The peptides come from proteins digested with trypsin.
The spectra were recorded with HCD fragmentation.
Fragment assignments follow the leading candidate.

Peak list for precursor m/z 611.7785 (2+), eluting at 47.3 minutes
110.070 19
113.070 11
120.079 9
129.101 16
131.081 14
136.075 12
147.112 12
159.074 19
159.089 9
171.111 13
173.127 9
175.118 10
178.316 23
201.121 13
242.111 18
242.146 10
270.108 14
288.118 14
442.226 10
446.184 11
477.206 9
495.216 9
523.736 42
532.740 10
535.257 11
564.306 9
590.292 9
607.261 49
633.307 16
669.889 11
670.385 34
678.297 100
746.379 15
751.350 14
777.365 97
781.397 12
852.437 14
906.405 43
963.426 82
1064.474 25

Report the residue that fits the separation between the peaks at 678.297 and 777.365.
The distance between the peaks is 99.068, which fits the residue mass of valine (V), 99.068.

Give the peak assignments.
| m/z | ion |
|---|---|
| 120.079 | Imm-F |
| 131.081 | a2 |
| 159.074 | b2 |
| 171.111 | internal VA |
| 175.118 | y1 |
| 242.111 | b3-H2O |
| 270.108 | internal TGE-H2O |
| 288.118 | internal TGE |
| 446.184 | b5 |
| 523.736 | y9-H2O 2+ |
| 532.740 | y9 2+ |
| 607.261 | y4 |
| 678.297 | y5 |
| 777.365 | y6 |
| 906.405 | y7 |
| 963.426 | y8 |
| 1064.474 | y9 |

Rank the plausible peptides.
ASTGEVAC(+125.05)FGR
How sure: 99%
Runners-up: none close

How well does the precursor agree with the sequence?
From the calculated m/z, 611.7797, an error of -1.9 ppm follows.

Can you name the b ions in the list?
b2 and b5.

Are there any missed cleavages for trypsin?
No missed sites.

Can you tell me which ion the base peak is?
Ion: y5. m/z: 678.297. Corresponds to the last 5 residues (ACFGR), charge 1+.